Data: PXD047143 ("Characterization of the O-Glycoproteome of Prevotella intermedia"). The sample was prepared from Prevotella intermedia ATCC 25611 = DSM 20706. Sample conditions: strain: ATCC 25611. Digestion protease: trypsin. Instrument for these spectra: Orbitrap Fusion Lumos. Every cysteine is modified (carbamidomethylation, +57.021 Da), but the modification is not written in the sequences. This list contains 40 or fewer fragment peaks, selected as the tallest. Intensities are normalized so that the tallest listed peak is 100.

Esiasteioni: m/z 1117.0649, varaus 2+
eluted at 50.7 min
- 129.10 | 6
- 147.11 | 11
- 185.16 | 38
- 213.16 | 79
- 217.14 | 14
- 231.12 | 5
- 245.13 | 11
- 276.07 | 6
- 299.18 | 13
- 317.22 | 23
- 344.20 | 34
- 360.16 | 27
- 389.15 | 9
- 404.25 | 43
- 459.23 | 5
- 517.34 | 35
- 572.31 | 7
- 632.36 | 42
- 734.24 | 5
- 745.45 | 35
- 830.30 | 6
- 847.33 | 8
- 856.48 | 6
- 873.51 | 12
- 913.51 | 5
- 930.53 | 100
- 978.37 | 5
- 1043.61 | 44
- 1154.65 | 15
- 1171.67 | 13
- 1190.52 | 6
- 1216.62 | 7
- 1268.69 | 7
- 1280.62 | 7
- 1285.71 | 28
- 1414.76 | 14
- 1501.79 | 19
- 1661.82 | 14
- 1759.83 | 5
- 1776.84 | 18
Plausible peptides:
1. LVMLDCSENQLGQLDLSGLK (confidence 99%)
Modified residues: only the fixed ones; Calculated mass: 2232.1130 Da; Precursor mass error: +1.0 ppm; Bonds covered: 17 of 19; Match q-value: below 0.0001; Measured neutral mass: 2232.115 Da
Identified fragments:
y9 930.53
b2 213.16
y10 1043.61
y4 404.25
y6 632.36
a2 185.16
y5 517.34
y7 745.45
b3 344.20
y12 1285.71
internal-MLD 360.16
y3 317.22
y14 1501.79
y16 1776.84
y11-NH3 1154.65
y13 1414.76
internal-ML-CO 217.14
y15 1661.82
y11 1171.67
y8 873.51
y1 147.11
internal-ML 245.13
internal-LDC 389.15
b5 572.31
y12-NH3 1268.69
b10 1190.52
internal-DC 276.07
y8-NH3 856.48
y1-H2O 129.10
y16-NH3 1759.83
y9-NH3 913.51
internal-VM 231.12
internal-VMLD 459.23